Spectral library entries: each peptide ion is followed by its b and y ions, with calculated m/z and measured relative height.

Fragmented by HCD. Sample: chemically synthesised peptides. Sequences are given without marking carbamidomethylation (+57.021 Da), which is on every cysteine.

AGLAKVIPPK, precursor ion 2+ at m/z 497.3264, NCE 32
129.066 | 2% b2
147.113 | 13% y1
242.150 | 19% b3
244.166 | 42% y2
313.187 | 8% b4
341.218 | 100% y3
375.747 | 8% b8^2
376.755 | 7% y7^2
433.297 | 9% y8^2
441.282 | 6% b5
454.302 | 6% y4
461.808 | 14% y9^2
540.350 | 30% b6
553.371 | 6% y5
653.434 | 64% b7
681.466 | 12% y6
750.487 | 10% b8
752.503 | 16% y7
865.587 | 2% y8

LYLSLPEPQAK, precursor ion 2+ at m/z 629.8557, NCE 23
147.113 | 7% y1
277.155 | 43% b2
390.239 | 14% b3
391.724 | 2% y7^2
443.261 | 7% y4
477.271 | 13% b4
491.782 | 4% y9^2
573.314 | 6% y10^2
590.355 | 13% b5
669.357 | 100% y6
782.441 | 10% y7
869.473 | 30% y8
982.557 | 23% y9

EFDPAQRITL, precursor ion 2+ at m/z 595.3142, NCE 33
132.102 | 4% y1
233.150 | 10% y2
277.118 | 3% b2
392.145 | 1% b3
399.745 | 25% y7^2
457.259 | 1% y8^2
502.335 | 9% y4
630.393 | 16% y5
701.430 | 22% y6
798.483 | 100% y7
844.395 | 3% b7
913.510 | 17% y8
957.479 | 1% b8
1058.526 | 1% b9

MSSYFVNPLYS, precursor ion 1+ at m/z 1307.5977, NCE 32
219.080 | 14% b2
269.113 | 59% y2
306.112 | 16% b3
382.197 | 8% y3
469.175 | 15% b4
479.250 | 100% y4
593.293 | 19% y5
616.244 | 30% b5
715.312 | 18% b6
829.355 | 14% b7
926.408 | 8% b8
1039.492 | 7% b9

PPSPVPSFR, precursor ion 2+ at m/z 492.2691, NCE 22
175.119 | 4% y1
195.113 | 9% b2
282.145 | 19% b3
351.700 | 15% y6^2
395.216 | 13% y7^2
443.743 | 100% y8^2
478.266 | 5% b5
506.272 | 16% y4
605.341 | 1% y5
702.393 | 35% y6
789.425 | 26% y7
809.419 | 2% b8
886.478 | 34% y8